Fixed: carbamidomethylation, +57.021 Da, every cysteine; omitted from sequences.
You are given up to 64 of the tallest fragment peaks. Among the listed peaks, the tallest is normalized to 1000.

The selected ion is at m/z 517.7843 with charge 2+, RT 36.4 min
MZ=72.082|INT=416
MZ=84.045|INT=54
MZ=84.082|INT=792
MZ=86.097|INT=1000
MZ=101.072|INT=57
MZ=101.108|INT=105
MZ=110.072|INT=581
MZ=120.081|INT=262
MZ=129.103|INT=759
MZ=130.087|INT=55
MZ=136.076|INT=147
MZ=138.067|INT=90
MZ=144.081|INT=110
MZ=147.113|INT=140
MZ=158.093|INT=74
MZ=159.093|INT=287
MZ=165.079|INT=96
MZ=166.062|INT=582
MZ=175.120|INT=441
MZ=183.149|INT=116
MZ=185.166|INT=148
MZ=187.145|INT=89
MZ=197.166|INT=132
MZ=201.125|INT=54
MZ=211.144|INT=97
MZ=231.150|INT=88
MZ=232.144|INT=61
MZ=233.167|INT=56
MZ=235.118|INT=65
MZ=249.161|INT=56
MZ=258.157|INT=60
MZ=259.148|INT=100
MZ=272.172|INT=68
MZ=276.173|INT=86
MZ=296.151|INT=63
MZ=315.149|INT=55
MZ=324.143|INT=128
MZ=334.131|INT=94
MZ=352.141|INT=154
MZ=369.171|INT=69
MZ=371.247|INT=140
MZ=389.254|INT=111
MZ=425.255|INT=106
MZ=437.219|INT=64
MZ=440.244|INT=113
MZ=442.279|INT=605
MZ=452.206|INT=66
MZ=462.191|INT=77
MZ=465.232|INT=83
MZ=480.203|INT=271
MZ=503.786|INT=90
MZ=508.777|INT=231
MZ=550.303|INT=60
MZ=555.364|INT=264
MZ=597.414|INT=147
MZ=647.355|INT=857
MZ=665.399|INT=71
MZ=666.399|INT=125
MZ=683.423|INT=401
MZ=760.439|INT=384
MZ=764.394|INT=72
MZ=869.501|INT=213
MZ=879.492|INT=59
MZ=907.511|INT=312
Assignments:
86.10: imm L/I
442.28: y4
166.06: b1
110.07: imm H
175.12: y1
683.42: y6
159.09: imm W
480.20: b3
555.36: y5
508.78: precursor-18^2+
869.50: y7
352.14: b2
666.40: y6-17
183.15: int(IP-28)
425.26: y4-17
211.14: int(IP)
334.13: b2-18
138.07: a1
462.19: b3-18
158.09: y1-17
452.21: a3
232.14: y2
101.07: imm Q
315.15: int(WQ)
84.05: imm Q-17
Putative peptide: [+27.9949]-HWQIPLGR - 90%
Mods: formylation on the N-terminus
Chemical formula: C48H71N15O11
Calculated monoisotopic mass: 1033.5457 Da
Error: +8.0 ppm
Share of listed intensity explained: 48%
Bond coverage: 6 of 7
Species: Homo sapiens
Observed mass: 1033.554 Da
Order not fixed by the main ion series: P5-L6

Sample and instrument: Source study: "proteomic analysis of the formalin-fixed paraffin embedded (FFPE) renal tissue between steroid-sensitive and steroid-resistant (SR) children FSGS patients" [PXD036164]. Taxonomy: Homo sapiens. Conditions of this sample: material: kidney biopsy, formalin-fixed paraffin-embedded; clinical group: focal segmental glomerulosclerosis (children). The digestion used trypsin. Instrument: Q Exactive HF, HCD.